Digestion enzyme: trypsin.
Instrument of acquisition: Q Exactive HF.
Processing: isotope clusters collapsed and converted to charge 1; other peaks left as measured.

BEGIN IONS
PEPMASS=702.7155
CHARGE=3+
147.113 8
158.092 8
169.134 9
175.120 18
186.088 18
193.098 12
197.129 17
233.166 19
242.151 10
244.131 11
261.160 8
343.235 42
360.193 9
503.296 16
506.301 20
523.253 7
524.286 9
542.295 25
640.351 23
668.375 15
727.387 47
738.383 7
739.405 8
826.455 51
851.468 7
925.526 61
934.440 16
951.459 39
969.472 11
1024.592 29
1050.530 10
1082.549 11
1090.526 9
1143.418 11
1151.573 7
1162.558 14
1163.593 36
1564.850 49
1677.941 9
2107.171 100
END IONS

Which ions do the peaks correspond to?
y1 +R (175.120), y5 (503.296), y6 +H (640.351), y7 +S (727.387), y8 +V (826.455), y9 +V (925.526), y10 +V (1024.592), y16 (1564.850), y17 +L (1677.941), b2 +NA (186.088), b5 +DKL (542.295), b10 (969.472), b11 +L (1082.549), y14-NH3++ (668.375), b5-H2O (524.286), b10-H2O (951.459), a2 (158.092), int DK (244.131)

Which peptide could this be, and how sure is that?
NADKLPDGGTLVVVSHGGTIR
Certainty: 99%